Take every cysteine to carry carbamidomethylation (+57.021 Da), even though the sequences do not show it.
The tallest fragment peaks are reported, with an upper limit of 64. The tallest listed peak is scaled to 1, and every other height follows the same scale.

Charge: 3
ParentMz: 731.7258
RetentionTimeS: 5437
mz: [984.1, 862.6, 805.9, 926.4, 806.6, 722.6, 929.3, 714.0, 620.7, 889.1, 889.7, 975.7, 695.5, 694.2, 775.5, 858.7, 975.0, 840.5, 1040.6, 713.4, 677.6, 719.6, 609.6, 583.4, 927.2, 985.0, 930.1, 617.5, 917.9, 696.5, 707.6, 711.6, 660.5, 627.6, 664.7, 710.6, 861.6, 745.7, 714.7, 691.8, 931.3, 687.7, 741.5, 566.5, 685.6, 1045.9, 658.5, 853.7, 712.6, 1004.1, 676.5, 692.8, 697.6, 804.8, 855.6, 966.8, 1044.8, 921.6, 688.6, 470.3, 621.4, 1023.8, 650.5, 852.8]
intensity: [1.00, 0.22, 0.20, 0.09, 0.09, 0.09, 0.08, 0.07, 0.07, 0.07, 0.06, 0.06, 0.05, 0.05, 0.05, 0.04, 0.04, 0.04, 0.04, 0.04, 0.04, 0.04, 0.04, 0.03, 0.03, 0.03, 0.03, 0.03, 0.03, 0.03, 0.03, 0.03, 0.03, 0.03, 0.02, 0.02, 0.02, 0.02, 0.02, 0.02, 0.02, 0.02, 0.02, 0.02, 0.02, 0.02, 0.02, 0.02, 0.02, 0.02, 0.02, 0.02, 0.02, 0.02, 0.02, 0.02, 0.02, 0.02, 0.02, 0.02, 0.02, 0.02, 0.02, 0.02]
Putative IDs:
1. IIDQLEQLGYVSSANGSK(+8)PR(+10) (0.99)
Mass error: -0.0 ppm
Protein: FtsK/SpoIIIE (DNA translocase stage III) family protein (NWMN_1634, A0A0H3K908)
Order taken from the database: E6-Q7, L8-R20
Peaks accounted for:
- 984.1: y18++
- 862.6: y16++
- 805.9: y15++
- 926.4: y17++
- 840.5: b7

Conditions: The sample derives from Staphylococcus aureus subsp. aureus str. Newman. Proteins were subjected to digestion with trypsin. Fragmented by CID. Fragments were measured at unit resolution, so match them within 0.5 m/z.